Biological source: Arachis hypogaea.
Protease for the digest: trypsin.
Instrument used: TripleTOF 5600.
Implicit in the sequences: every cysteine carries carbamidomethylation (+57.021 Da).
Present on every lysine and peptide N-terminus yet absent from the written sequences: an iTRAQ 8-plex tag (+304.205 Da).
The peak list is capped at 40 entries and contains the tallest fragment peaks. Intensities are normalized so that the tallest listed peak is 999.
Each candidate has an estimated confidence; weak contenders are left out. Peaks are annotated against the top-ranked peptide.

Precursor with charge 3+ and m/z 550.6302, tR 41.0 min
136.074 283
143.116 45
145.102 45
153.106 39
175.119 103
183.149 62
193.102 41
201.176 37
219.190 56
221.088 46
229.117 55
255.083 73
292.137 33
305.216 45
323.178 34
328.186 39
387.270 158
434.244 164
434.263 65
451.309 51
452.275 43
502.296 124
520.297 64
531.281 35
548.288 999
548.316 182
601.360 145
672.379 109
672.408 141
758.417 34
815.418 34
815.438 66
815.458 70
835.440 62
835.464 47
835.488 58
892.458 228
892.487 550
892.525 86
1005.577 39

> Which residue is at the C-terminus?
Arginine, written R.

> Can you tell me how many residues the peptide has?
It has 12 residues.

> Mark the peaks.
136.07 Imm-Y, 175.12 y1, 229.12 internal DL, 328.19 y6-17^2+, 387.27 y3, 434.26 b1, 502.30 y4, 520.30 a2, 531.28 b2-17, 548.29 b2, 601.36 y5, 672.41 y6, 815.46 b5, 835.46 y7, 892.49 y8, 1005.58 y9

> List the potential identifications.
1. ENPLGYAVDLVR [very high]